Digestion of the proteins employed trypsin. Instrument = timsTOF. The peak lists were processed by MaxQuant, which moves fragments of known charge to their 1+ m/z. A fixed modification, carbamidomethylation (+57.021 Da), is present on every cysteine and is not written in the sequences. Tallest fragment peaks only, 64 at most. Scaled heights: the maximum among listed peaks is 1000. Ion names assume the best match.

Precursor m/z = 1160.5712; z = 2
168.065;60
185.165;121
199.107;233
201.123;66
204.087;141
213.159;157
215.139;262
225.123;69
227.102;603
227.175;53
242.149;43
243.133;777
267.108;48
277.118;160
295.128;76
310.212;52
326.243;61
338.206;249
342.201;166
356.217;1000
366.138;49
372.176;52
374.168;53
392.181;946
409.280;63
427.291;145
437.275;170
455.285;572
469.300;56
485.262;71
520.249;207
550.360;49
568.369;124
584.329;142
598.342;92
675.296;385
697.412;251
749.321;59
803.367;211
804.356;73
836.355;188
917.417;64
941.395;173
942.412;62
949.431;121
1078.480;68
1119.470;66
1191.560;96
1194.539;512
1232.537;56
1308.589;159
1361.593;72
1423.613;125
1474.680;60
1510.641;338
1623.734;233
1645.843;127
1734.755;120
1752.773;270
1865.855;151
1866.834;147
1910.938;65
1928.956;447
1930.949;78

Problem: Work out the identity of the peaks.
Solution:
356.217	b3
392.181	y3
243.133	b2
227.102	internal-EP
455.285	b4
1194.539	y11
1928.956	b18
675.296	y6
1510.641	y14
1752.773	y16
215.139	a2
697.412	b6
338.206	b3-H2O
199.107	internal-EP-CO
1623.734	y15
803.367	y15-H2O^2
520.249	internal-PGVHE
941.395	y8
437.275	b4-H2O
342.201	internal-VIE
277.118	y2-H2O
1308.589	y12
213.159	internal-LV
1865.855	y17
427.291	a4
1645.843	b15
1423.613	y13
568.369	b5
185.165	internal-LV-CO
1734.755	y16-H2O
295.128	y2
225.123	b2-H2O
201.123	internal-LS
1910.938	b18-H2O
326.243	internal-LLV
374.168	y3-H2O
227.175	internal-LL
550.360	b5-H2O
267.108	internal-HE

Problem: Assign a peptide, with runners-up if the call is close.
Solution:
1. ELLVIELSDNPGVHEPGEPEF: 0.99

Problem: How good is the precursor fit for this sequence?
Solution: Since the calculated m/z is 1160.5708, the error works out to +0.3 ppm.

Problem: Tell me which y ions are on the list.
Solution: y2, y3, y6, y8, y11, y12, y13, y14, y15, y16 and y17.

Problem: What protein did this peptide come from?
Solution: Carboxypeptidase E (Cpe, Q00493), residues 87 to 107.

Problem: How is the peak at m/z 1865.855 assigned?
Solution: The ion y17 accounts for m/z 1865.855: the last 17 residues (IELSDNPGVHEPGEPEF), charge 1+.